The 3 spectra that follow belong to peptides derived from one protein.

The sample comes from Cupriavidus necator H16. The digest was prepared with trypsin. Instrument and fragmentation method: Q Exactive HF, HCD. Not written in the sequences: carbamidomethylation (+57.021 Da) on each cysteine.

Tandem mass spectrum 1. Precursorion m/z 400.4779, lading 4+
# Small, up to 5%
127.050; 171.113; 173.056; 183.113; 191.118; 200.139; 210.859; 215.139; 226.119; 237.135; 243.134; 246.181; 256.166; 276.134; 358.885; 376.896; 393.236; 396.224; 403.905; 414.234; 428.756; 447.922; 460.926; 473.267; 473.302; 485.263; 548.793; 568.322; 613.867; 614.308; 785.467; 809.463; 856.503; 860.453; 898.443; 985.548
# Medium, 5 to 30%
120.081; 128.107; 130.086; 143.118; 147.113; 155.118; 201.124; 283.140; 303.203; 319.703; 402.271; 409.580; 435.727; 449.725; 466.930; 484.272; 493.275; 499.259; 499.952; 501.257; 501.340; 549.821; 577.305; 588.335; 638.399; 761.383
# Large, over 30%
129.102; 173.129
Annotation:
147.113: y1
246.181: y2
303.203: y3
402.271: y4
501.340: y5
638.399: y6
319.703: y6++
785.467: y7
393.236: y7++
856.503: y8
428.756: y8++
985.548: y9
493.275: y9++
549.821: y10++
613.867: y11++
409.580: y11+++
447.922: y12+++
466.930: y13+++
499.952: y14+++
201.124: b2
129.102: y1-H2O
130.086: y1-NH3
484.272: y9-H2O++
183.113: b2-H2O
173.129: a2
396.224: p-NH3++++
173.056: GD internal
215.139: LE-CO internal
237.135: HV internal
243.134: LE internal
256.166: VVG internal
414.234: GDKL internal
120.081: Imm-F
Call: TVGDKLEAFHVVGVK
Match confidence: 0.99

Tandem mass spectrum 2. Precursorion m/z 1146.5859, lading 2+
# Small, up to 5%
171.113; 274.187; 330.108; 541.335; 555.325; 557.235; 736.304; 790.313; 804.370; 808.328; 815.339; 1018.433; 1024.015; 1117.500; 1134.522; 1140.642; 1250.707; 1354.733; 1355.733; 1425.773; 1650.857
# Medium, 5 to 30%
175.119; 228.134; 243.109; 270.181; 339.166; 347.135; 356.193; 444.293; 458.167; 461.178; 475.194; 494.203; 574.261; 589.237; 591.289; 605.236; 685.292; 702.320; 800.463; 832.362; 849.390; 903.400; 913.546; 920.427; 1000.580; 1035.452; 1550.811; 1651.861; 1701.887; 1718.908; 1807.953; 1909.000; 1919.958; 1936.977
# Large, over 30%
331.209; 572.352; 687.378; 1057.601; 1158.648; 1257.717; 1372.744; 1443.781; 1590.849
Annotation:
175.119: y1
274.187: y2
331.209: y3
444.293: y4
572.352: y5
687.378: y6
800.463: y7
913.546: y8
1000.580: y9
1057.601: y10
1158.648: y11
1257.717: y12
1372.744: y13
1443.781: y14
1590.849: y15
1718.908: y16
1936.977: y17
228.134: b2
356.193: b3
574.261: b4
702.320: b5
849.390: b6
920.427: b7
1035.452: b8
1134.522: b9
555.325: y5-NH3
1140.642: y11-H2O
1354.733: y13-H2O
1425.773: y14-H2O
1701.887: y16-NH3
1919.958: y17-NH3
1024.015: y18-H2O++
339.166: b3-NH3
557.235: b4-NH3
685.292: b5-NH3
832.362: b6-NH3
903.400: b7-NH3
1018.433: b8-NH3
1117.500: b9-NH3
171.113: LG internal
243.109: NQ internal
270.181: LGV internal
347.135: QW[+31.9898] internal
461.178: NQW[+31.9898] internal
475.194: QW[+31.9898]Q internal
494.203: W[+31.9898]QF internal
589.237: NQW[+31.9898]Q internal
1355.733: y13-H2O isotope
Call: LNQW[+31.9898]QFADVTGSLIDQLGVR
Match confidence: 0.90

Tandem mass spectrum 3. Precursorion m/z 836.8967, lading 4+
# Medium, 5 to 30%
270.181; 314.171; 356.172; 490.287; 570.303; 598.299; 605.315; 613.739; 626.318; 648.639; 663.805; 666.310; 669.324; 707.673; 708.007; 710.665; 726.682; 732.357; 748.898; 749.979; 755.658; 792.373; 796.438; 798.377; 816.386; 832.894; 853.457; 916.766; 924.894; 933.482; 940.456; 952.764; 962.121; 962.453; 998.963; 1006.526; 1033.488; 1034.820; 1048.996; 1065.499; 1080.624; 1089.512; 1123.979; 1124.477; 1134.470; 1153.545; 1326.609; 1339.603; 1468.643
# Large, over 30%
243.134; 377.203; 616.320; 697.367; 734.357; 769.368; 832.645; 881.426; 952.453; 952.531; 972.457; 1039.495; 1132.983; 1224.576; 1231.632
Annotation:
377.203: y3
490.287: y4
605.315: y5
734.357: y6
881.426: y7
1039.495: y9
1224.576: y11
1339.603: y12
1468.643: y13
924.894: y16++
1132.983: y20++
755.658: y20+++
962.121: y26+++
1034.820: y28+++
243.134: b2
314.171: b3
598.299: b5
697.367: b6
796.438: b7
853.457: b8
952.531: b9
1080.624: b10
748.898: b14++
626.318: b17+++
707.673: b19+++
1089.512: b20++
726.682: b20+++
1153.545: b21++
769.368: b21+++
798.377: b22+++
1123.979: y20-H2O++
1124.477: y20-NH3++
570.303: a5
832.645: p-NH3++++
356.172: AFH internal
708.007: b19+++ isotope
832.894: p-NH3++++ isotope
962.453: y26+++ isotope
Call: LEAFHVVGVKPGFN[+0.9840]NHEEN[+0.9840]GQSAFEDITEK
Match confidence: 0.90

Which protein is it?
Alkyl hydroperoxide reductase C (H16_A1460, Q0KBM6).

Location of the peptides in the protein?
TVGDKLEAFHVVGVK (3-17), LEAFHVVGVKPGFNNHEENGQSAFEDITEK (8-37), LNQWQFADVTGSLIDQLGVR (102-121).

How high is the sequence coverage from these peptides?
Coverage = 55/182 residues = 30%.